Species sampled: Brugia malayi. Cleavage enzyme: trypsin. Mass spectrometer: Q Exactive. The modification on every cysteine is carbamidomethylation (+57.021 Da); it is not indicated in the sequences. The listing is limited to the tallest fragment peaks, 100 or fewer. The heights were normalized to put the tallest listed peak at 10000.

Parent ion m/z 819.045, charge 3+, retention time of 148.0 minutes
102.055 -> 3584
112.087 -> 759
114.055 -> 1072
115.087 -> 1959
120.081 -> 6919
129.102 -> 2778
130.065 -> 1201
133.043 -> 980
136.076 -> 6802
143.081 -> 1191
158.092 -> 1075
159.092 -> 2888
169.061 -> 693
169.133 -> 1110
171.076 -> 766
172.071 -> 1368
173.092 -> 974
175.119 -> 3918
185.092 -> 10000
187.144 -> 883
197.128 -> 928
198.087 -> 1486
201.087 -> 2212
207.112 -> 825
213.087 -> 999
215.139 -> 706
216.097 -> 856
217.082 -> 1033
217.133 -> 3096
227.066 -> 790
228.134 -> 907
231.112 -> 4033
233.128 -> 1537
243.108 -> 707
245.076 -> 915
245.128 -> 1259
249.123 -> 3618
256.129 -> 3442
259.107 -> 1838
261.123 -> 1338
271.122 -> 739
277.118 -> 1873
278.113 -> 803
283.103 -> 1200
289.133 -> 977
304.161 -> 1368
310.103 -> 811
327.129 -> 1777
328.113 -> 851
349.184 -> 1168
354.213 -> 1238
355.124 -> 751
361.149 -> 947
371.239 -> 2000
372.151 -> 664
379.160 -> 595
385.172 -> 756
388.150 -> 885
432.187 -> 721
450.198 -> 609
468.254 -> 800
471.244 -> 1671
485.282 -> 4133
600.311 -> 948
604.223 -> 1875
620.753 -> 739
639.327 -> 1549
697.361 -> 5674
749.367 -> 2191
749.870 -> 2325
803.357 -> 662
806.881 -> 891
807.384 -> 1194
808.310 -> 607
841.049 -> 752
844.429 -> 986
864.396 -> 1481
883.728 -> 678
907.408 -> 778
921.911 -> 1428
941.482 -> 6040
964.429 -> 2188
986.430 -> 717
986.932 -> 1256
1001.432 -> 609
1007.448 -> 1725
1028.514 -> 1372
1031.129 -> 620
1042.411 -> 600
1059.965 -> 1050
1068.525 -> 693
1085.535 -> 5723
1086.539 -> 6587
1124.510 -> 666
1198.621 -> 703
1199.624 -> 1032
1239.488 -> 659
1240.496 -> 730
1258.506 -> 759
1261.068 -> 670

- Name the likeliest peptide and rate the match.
  1. EFEDTWAYNTIGSPFPDNPVR (confident)

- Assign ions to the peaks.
  102.06 a1
112.09 imm(R-17)
120.08 imm(F)
136.08 imm(Y)
158.09 y1-17
159.09 imm(W)
169.13 int(PV-28)
175.12 y1
185.09 int(SP)
187.14 int(TI-28)
197.13 int(PV)
198.09 int(NT-18)
213.09 int(PD)
215.14 int(TI)
216.10 int(NT)
217.08 int(DT)
217.13 int(PF-28)
227.07 int(ED-18)
245.08 int(ED)
245.13 int(PF)
249.12 a2
259.11 b2-18
277.12 b2
278.11 int(YN)
327.13 int(PDN)
349.18 y6^2
354.21 y3-17
361.15 int(YNT-18)
371.24 y3
379.16 int(YNT)
388.15 b3-18
450.20 int(AYNT)
468.25 y4-17
471.24 y8^2
485.28 y4
600.31 y5
604.22 b5-18
697.36 y6
808.31 b6
844.43 y7
941.48 y8
1028.51 y9
1042.41 b8
1085.54 y10
1086.54 y10 iso1
1198.62 y11
1199.62 y11 iso1
1239.49 b10-18
1240.50 b10-18 iso1

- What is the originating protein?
  Bm7438 (Bm7438, A0A0K0JSF1), residues 4 to 24.

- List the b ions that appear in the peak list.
  b2, b6 and b8.

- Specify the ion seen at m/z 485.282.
  The ion y4 gives the peak at m/z 485.282; it corresponds to the last 4 residues (NPVR), charge 1+.

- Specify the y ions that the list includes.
  y1, y3, y4, y5, y6, y7, y8, y9, y10 and y11.